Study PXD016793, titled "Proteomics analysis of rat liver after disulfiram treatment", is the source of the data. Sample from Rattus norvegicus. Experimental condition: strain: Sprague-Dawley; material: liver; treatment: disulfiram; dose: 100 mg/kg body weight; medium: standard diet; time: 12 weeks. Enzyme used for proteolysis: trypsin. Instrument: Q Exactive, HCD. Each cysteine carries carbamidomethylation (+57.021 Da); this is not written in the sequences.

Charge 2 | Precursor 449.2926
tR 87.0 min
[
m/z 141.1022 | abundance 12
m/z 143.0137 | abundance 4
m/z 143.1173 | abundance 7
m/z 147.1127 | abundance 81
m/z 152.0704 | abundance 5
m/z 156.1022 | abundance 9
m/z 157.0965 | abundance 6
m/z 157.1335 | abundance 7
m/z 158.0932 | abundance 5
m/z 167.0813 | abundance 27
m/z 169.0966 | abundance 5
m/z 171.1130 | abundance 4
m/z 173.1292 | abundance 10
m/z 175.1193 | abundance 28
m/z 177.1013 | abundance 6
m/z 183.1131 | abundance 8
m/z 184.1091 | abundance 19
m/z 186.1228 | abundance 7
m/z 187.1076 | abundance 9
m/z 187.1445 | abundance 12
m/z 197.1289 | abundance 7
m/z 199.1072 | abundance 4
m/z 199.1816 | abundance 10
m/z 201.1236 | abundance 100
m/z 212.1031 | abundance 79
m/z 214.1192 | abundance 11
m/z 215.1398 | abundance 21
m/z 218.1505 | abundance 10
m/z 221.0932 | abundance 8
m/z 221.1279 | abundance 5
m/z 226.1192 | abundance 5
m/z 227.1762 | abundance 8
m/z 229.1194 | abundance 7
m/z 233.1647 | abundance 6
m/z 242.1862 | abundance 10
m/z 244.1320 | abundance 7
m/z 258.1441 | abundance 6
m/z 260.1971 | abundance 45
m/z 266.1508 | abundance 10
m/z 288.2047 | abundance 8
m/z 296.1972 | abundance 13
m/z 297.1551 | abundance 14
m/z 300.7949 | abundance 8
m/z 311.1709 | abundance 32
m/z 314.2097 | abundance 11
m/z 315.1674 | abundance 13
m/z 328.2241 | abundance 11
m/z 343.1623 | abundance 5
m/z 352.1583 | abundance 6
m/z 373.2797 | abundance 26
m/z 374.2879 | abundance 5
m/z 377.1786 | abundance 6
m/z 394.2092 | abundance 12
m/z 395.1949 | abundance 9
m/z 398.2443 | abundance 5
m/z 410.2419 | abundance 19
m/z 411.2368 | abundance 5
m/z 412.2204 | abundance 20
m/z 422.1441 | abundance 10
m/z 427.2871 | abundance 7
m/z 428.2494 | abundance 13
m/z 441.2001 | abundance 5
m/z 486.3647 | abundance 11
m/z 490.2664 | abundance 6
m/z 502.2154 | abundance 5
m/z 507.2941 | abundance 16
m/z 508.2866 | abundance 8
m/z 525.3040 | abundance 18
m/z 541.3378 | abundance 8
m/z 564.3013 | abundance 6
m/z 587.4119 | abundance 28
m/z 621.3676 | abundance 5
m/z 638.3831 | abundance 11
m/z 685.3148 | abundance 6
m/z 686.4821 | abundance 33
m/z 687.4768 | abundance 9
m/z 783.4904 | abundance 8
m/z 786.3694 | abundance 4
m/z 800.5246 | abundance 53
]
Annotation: 147.1127 -> y1, 260.1971 -> y2, 373.2797 -> y3, 486.3647 -> y4, 587.4119 -> y5, 686.4821 -> y6, 800.5246 -> y7, 212.1031 -> b2, 311.1709 -> b3, 412.2204 -> b4, 525.3040 -> b5, 638.3831 -> b6, 242.1862 -> y2-H2O, 783.4904 -> y7-NH3, 394.2092 -> b4-H2O, 395.1949 -> b4-NH3, 507.2941 -> b5-H2O, 184.1091 -> a2, 173.1292 -> internal VT-CO, 183.1131 -> internal VT-H2O, 186.1228 -> internal NV-CO, 187.1445 -> internal TI-CO, 197.1289 -> internal TI-H2O, 199.1816 -> internal II-CO, 201.1236 -> internal VT, 214.1192 -> internal NV, 215.1398 -> internal TI, 227.1762 -> internal II, 296.1972 -> internal VTI-H2O, 297.1551 -> internal NVT-H2O, 314.2097 -> internal VTI, 315.1674 -> internal NVT, 328.2241 -> internal TII, 428.2494 -> internal NVTI
ID: PNVTIILK (prob. 99%)
Elemental formula: C42H76N10O11
Error: +1.3 ppm
Matched intensity: 69%
Cleavages seen: 7 of 7
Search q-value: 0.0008